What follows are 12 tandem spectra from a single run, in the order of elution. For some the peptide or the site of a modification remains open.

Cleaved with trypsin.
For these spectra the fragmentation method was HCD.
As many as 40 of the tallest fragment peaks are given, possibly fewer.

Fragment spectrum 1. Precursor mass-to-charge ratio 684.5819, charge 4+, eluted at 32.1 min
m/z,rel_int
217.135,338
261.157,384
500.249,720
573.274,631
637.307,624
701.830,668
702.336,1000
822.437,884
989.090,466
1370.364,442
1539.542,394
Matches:
1) RFYLAGNH[+57.0215]EQEFLQYQHQQGGK (30%)
2) RFYLAGNHE[+57.0215]QEFLQYQHQQGGK (10%)
3) none of these (60%)
The site of the modification is ambiguous.
Assigned peaks for the leading candidate: 702.336 [b11++ 13C]; 822.437 [b7]; 500.249 [y5-NH3]; 701.830 [b11++]; 573.274 [b9++]; 637.307 [b10++]; 261.157 [y3]

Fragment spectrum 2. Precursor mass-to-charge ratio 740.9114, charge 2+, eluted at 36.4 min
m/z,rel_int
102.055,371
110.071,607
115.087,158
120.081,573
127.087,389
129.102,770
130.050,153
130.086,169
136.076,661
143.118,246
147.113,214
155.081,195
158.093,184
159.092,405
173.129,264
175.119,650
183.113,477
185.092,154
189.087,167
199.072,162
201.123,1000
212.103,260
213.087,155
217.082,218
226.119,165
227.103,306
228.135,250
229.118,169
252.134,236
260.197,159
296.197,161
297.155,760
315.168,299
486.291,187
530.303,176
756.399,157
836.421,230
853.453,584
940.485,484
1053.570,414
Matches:
1) GGLSIISPPEK[+27.9949]QAR (90%)
Modified residues: formylation on K11
Assigned peaks: 297.155 [b4-H2O]; 175.119 [y1]; 853.453 [y7]; 940.485 [y8]; 1053.570 [y9]; 102.055 [imm E]; 315.168 [b4]; 228.135 [b3]; 836.421 [y7-NH3]; 158.093 [y1-NH3]; 530.303 [y4]; 756.399 [y6]

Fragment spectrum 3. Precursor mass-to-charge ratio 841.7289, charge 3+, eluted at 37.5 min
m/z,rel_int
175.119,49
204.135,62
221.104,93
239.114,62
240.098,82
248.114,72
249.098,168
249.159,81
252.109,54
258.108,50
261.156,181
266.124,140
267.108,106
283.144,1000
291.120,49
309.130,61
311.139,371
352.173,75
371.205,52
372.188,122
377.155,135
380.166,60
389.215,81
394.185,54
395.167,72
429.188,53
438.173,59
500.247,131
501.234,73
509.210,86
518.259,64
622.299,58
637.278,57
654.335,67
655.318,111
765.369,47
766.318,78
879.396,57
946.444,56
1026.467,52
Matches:
1) FYLAGNHEQEFLQYQHQ[+0.9840]QGGK (70%)
2) FYLAGNHEQEFLQYQ[+0.9840]HQQGGK (10%)
3) none of these (20%)
The site of the modification is ambiguous.
Assigned peaks for the leading candidate: 283.144 [a2]; 311.139 [b2]; 261.156 [y3]; 249.098 [int HE-H2O]; 266.124 [int QH]; 377.155 [int HEQ-H2O]; 372.188 [y4-NH3]; 655.318 [y6]; 267.108 [int HE]; 509.210 [int NHEQ]; 240.098 [int EQ-H2O]; 389.215 [y4]; 501.234 [y5-NH3]; 395.167 [int HEQ]; 518.259 [y5]; 204.135 [y2]; 239.114 [int HE-CO]; 309.130 [int GNH]; 380.166 [int AGNH]; 438.173 [int GNHE]; 946.444 [y8]; 252.109 [int NH]; 429.188 [int YQH]; 371.205 [y4-H2O]; 258.108 [int EQ]

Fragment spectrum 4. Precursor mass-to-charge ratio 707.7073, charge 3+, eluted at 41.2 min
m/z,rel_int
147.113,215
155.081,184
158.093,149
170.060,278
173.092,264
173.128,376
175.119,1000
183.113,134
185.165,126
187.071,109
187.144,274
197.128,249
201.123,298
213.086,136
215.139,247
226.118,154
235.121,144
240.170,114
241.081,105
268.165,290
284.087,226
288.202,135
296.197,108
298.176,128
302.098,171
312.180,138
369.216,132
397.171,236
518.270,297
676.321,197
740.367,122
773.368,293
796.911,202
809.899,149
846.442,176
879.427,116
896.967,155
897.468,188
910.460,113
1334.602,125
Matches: no reliable match

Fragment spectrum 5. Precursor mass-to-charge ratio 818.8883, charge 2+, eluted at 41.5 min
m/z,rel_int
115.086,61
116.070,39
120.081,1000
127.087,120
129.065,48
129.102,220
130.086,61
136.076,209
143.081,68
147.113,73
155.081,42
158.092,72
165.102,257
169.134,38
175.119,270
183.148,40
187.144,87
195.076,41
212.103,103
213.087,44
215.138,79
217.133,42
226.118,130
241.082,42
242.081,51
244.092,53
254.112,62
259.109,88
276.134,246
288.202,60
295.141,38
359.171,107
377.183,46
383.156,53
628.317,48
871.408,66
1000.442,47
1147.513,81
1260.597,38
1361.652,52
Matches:
1) FQTLYENENGH[+15.9949]IR (35%)
2) none of these (65%)
Assigned peaks: 120.081 [imm F]; 175.119 [y1]; 276.134 [b2]; 136.076 [imm Y]; 359.171 [b3-H2O]; 259.109 [b2-NH3]; 187.144 [int TL-CO]; 1147.513 [y9]; 215.138 [int TL]; 158.092 [y1-NH3]; 288.202 [y2]; 244.092 [int EN]; 1361.652 [y11]; 377.183 [b3]; 1260.597 [y10]

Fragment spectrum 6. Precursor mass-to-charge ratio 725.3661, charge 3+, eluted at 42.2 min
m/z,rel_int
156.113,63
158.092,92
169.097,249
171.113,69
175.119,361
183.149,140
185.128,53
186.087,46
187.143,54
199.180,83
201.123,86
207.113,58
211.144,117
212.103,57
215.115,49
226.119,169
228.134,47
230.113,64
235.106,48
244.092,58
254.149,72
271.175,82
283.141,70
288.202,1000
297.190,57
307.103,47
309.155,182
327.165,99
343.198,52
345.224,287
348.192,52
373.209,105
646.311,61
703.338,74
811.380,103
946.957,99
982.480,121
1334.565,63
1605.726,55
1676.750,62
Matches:
1) LPAGTIAYLANRDDNE[+57.0215]DLR (10%)
2) LPAGTIAYLANRDDNED[+57.0215]LR (10%)
3) LPAGTIAYLANRDD[+57.0215]NEDLR (10%)
4) LPAGTIAYLANRD[+57.0215]DNEDLR (10%)
5) none of these (60%)
The site of the modification is ambiguous.
Assigned peaks for the leading candidate: 288.202 [y2]; 175.119 [y1]; 169.097 [int PA]; 226.119 [int PAG]; 183.149 [a2]; 982.480 [y17++]; 211.144 [b2]; 811.380 [y13++]; 327.165 [int PAGT]; 946.957 [y16++]; 158.092 [y1-NH3]; 271.175 [y2-NH3]; 703.338 [y5]; 230.113 [int AGT]; 207.113 [int AY-CO]; 212.103 [int AGT-H2O]; 185.128 [int IA]; 348.192 [int IAY]; 343.198 [int AGTI]; 235.106 [int AY]; 186.087 [int AN]

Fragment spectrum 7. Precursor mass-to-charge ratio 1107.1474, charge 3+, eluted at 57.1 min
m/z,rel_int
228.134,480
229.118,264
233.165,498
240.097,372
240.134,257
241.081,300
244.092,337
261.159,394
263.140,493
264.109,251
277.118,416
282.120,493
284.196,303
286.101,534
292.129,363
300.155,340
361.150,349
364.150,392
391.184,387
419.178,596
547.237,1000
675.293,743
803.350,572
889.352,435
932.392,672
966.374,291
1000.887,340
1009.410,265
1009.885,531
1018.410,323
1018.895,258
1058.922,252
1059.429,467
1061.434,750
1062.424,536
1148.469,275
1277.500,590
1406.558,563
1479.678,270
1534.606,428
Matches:
1) SGHHQQQEESEEQNEGNSVLSGFSSEFLAQ (90%)
Modified residues: none
Assigned peaks: 547.237 [b5]; 1061.434 [b9]; 675.293 [b6]; 932.392 [b8]; 419.178 [b4]; 1277.500 [b11]; 803.350 [b7]; 1406.558 [b12]; 1009.885 [b18-NH3++]; 233.165 [int FL-CO]; 282.120 [b3]; 1059.429 [b19-NH3++]; 889.352 [b15++]; 1534.606 [b13]; 277.118 [int EF]; 261.159 [int FL]; 364.150 [int SEF]; 391.184 [a4]; 292.129 [int SGF]; 244.092 [int NE]; 1018.410 [b18++]; 966.374 [b17-NH3++]; 1148.469 [b10]; 1058.922 [b19-H2O++]; 264.109 [b3-H2O]

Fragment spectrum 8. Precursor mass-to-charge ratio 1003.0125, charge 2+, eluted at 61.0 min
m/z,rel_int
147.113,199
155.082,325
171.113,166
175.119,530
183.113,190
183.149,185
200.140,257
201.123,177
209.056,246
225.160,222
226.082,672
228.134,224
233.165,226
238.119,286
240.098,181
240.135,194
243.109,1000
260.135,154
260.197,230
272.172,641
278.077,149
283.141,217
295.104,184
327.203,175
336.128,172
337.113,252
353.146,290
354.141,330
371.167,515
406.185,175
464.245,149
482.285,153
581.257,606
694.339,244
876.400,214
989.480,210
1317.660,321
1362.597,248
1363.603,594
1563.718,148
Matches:
1) LPGYGTVTNIINGGLEC[+71.0371]GR (40%)
2) none of these (60%)
Assigned peaks: 175.119 [y1]; 1317.660 [y12]; 876.400 [y8]; 989.480 [y9]; 183.149 [a2]; 406.185 [y3]

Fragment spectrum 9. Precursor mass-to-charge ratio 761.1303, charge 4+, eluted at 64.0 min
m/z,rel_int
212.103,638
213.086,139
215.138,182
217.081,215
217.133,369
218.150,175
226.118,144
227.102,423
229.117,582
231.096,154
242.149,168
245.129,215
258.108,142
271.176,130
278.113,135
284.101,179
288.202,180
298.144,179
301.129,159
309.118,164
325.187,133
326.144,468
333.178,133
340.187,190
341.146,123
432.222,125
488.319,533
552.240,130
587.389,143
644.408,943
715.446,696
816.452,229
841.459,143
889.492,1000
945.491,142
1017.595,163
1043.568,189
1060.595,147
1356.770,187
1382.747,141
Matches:
1) VESEAGLTETWNPNNPELK[+57.0215]C[+57.0215]AGVSLIR (40%)
2) none of these (60%)
Assigned peaks: 644.408 [y6]; 715.446 [y7]; 229.117 [b2]; 488.319 [y4]; 326.144 [int NPN]; 340.187 [int PEL]; 1043.568 [y9-NH3]; 288.202 [y2]; 298.144 [b3-H2O]; 242.149 [int AGL]; 1060.595 [y9]; 587.389 [y5]; 258.108 [int EAG]; 1382.747 [y12-NH3]; 271.176 [y2-NH3]; 552.240 [int PNNPE]; 341.146 [int NPE]

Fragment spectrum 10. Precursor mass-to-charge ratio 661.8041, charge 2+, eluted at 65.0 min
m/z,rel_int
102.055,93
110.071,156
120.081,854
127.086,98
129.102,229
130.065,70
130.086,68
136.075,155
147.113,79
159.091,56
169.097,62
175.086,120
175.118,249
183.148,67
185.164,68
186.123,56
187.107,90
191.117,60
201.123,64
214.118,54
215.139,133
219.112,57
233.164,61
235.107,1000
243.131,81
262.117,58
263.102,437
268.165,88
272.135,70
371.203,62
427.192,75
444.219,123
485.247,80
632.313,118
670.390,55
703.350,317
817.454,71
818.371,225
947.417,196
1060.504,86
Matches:
1) DFLEDAFNVN[-17.0265]R (70%)
2) DFLEDAFN[-17.0265]VNR (5%)
3) none of these (25%)
The site of the modification is ambiguous.
Assigned peaks for the leading candidate: 235.107 [a2]; 120.081 [imm F]; 263.102 [b2]; 703.350 [y6]; 175.118 [y1]; 818.371 [y7]; 947.417 [y8]; 215.139 [int LE-CO]; 632.313 [y5]; 102.055 [imm E]; 1060.504 [y9]; 243.131 [int LE]; 485.247 [y4]; 272.135 [y2]; 371.203 [y3]; 191.117 [int AF-CO]; 262.117 [int FN]; 219.112 [int AF]; 186.123 [int NV-CO]; 214.118 [int NV]

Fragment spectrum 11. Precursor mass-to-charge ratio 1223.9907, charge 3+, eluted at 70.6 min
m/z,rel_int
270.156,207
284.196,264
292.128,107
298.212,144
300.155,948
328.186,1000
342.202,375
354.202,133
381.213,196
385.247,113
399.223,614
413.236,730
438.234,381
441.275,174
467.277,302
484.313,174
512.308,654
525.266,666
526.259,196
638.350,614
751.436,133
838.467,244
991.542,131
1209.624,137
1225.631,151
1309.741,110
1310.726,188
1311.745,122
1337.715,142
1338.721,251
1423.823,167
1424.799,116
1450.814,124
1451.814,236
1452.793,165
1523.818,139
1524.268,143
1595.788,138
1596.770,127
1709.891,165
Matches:
1) VLDLAIPVNRPGQIQSFLLSGNQN[+0.9840]QQSILSGFSK (25%)
2) VLDLAIPVNRPGQLQSFLLSGNQN[+0.9840]QQSILSGFSK (25%)
3) VLDLAIPVNRPGQIQSFLLSGNQNQ[+0.9840]QSILSGFSK (15%)
4) VLDLAIPVNRPGQIQSFLLSGNQNQQ[+0.9840]SILSGFSK (15%)
5) none of these (20%)
Assigned peaks for the leading candidate: 328.186 [b3]; 300.155 [int DLA]; 413.236 [int LDLA]; 525.266 [y5]; 512.308 [b5]; 638.350 [y6]; 438.234 [y4]; 342.202 [int LDL]; 838.467 [y8]; 381.213 [y3]; 484.313 [a5]; 441.275 [b4]; 298.212 [int LAI]; 751.436 [y7]; 292.128 [int SGF]

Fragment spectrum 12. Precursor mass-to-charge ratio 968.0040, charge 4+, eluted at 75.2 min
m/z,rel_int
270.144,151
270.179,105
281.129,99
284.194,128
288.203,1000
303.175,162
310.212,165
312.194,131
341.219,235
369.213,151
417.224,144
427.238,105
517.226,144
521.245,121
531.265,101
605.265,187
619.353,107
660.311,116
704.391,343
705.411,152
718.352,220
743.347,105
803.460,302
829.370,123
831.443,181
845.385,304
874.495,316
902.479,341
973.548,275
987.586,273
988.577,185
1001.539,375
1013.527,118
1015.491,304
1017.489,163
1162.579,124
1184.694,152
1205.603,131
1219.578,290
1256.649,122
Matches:
1) FREGDIIAVPTGIVFWM[+15.9949]YNDQDTPVIAVSLTDIR as its M+1 isotope (60%)
2) FREGDIIAVPTGIVFW[+15.9949]MYNDQDTPVIAVSLTDIR as its M+1 isotope (20%)
3) none of these (20%)
The site of the modification is ambiguous.
Assigned peaks for the leading candidate: 288.203 [y2]; 1001.539 [b9]; 704.391 [y6]; 902.479 [b8]; 874.495 [y8]; 803.460 [y7]; 973.548 [a9]; 987.586 [y9]; 718.352 [b6]; 605.265 [b5]; 831.443 [b7]; 310.212 [int PVI]; 369.213 [int AVPT]; 284.194 [int IAV]; 1256.649 [b12]; 270.179 [int GIV]